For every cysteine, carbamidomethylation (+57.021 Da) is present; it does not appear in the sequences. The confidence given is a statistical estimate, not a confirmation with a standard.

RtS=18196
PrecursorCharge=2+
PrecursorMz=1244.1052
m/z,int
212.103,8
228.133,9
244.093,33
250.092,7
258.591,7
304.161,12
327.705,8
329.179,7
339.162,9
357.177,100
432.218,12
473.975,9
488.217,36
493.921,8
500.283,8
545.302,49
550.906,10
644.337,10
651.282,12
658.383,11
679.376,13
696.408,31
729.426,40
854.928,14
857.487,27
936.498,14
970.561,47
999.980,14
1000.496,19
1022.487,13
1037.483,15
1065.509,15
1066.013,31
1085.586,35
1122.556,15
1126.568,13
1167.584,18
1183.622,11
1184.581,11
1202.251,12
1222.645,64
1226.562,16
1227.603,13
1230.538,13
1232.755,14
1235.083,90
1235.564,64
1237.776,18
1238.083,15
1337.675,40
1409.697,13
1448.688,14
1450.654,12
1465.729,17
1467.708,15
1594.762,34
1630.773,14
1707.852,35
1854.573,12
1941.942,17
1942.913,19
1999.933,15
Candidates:
1. NELMYQLEQDHDLQAILQER isolated at M+1 (confidence 0.65)
2. NELMYQ[Deamidated]LEQDHDLQAILQER (confidence 0.25)
Either deamidation, or the instrument picked a heavier isotope.
Source protein: ATP-dependent RNA helicase A (DHX9, Q08211); Observed mass: 2486.196 Da (M+1 peak)
Matched peaks (first sequence): 244.093 (b2+), 304.161 (y2+), 329.179 (a3+), 339.162 (b3-H2O+), 357.177 (b3+), 432.218 (y3+), 488.217 (b4+), 545.302 (y4+), 651.282 (b5+), 658.383 (y5+), 729.426 (y6+), 857.487 (y7+), 970.561 (y8+), 999.980 (y16++), 1065.509 (y17++), 1066.013 (y17++ isotope), 1085.586 (y9+), 1222.645 (y10+), 1235.083 (precursor-NH3++), 1337.675 (y11+), 1448.688 (y12-NH3+), 1465.729 (y12+), 1594.762 (y13+), 1707.852 (y14+)

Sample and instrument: Source species: Homo sapiens. Sample details: material: cell lysate tryptic digest; method: 1D RP UHPLC-MS/MS, 480 min gradient. Proteins were digested with trypsin. Fragmentation: HCD.